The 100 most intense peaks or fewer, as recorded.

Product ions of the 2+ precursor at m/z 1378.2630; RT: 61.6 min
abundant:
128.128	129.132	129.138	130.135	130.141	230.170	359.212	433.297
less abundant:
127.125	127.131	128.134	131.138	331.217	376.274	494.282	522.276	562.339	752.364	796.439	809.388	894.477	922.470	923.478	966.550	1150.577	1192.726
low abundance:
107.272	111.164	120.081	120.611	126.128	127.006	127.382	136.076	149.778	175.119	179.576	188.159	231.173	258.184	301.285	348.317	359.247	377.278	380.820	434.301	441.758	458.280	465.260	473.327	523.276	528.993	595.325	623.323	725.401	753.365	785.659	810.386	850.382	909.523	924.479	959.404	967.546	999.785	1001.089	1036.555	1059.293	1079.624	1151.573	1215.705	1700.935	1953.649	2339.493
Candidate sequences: {"[TMT6plex]-EYTEGLLDNVTVLIGIAYEGK[TMT6plex]": "99%"}
Calculated monoisotopic mass: 2754.5097 Da; Mass error: +0.6 ppm; Intensity explained: 84%; Cleavages seen: 15 of 20; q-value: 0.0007; Protein's organism: Mus musculus; Observed mass: 2754.511 Da; Stretches of unproven order: L7-D8, N9-L13
Matched peaks:
  230.170 tag ion
  433.297 y2
  129.132 reporter ion
  128.128 reporter ion
  130.141 reporter ion
  359.212 b1
  130.135 reporter ion
  129.138 reporter ion
  128.134 reporter ion
  127.125 reporter ion
  376.274 y1
  127.131 reporter ion
  131.138 reporter ion
  809.388 b5
  522.276 b2
  796.439 y5
  331.217 a1
  752.364 b4
  562.339 y3
  922.470 b6
  894.477 a6
  1150.577 b8
  923.478 b6 iso1
  494.282 a2
  966.550 y7
  623.323 b3
  725.401 y4
  753.365 b4 iso1
  810.386 b5 iso1
  231.173 tag ion iso1
  967.546 y7 iso1
  126.128 reporter ion
  1079.624 y8
  595.325 a3
  434.301 y2 iso1
  1151.573 b8 iso1
  523.276 b2 iso1
  909.523 y6
  924.479 b6 iso2
  136.076 immonium Y
  377.278 y1 iso1
  359.247 y1-NH3

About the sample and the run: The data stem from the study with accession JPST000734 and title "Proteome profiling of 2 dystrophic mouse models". The sample material stems from Mus musculus. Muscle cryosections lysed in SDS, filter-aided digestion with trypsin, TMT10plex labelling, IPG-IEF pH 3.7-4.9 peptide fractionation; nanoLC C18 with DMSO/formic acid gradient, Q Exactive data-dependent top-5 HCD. Sample conditions: strain: C57BL/6 background; material: tibialis anterior muscle; health: mixed: healthy and Duchenne muscular dystrophy models; time: 16 weeks of age; multiplexed genotypes: wild type, mdx, mdx52 (3 mice each); fraction: IEF fraction 16. Cleaved with trypsin. MS instrument: Q Exactive | fragmentation: HCD.